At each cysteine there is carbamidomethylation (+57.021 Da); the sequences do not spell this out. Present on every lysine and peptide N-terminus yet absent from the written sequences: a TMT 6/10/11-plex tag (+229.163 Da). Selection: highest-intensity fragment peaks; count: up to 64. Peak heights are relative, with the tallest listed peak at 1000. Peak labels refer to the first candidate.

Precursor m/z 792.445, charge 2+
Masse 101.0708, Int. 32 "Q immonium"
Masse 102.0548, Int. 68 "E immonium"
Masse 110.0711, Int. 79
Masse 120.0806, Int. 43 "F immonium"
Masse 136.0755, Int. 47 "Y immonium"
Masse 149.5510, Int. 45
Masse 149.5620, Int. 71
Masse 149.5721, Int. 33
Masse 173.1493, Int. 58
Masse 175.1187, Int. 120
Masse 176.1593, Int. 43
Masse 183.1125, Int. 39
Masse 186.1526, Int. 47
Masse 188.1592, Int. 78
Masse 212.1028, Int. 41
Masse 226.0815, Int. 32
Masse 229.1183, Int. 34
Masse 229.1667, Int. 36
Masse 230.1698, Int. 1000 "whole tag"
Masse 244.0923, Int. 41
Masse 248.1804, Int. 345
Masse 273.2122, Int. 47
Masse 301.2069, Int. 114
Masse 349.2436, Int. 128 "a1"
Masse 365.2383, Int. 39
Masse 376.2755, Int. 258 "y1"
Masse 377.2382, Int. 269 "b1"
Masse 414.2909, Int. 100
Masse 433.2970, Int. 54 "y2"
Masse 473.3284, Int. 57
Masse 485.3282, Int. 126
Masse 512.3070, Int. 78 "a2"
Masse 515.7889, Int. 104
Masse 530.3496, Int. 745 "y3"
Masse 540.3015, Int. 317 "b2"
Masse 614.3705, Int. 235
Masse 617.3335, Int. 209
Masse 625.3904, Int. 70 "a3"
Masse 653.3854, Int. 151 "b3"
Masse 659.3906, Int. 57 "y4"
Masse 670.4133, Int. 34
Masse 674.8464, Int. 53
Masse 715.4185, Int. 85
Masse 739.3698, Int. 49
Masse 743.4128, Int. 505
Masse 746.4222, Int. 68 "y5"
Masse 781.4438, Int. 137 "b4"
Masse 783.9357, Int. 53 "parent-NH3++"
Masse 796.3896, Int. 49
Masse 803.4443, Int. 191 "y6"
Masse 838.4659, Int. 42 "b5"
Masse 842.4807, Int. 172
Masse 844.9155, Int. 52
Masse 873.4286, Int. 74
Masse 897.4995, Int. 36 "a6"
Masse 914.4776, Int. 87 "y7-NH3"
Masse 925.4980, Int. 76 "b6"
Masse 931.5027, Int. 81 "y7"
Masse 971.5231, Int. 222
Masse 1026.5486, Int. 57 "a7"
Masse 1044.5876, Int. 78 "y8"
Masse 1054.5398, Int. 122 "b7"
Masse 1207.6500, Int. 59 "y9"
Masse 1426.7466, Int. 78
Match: FYIQGSEPGK, very strong, 99%
Theoretical neutral mass: 1582.8761 Da | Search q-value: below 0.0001 | Protein: Mitochondrial import inner membrane translocase subunit Tim21 (TIMM21, A0A287BDA0) | Residues: 194-203 | Precursor neutral mass: 1582.875 Da

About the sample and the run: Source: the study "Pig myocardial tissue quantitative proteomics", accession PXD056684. Taxonomy: Sus scrofa domesticus. Proteins were digested with trypsin. Fragment spectra were generated by HCD and measured on Orbitrap Fusion.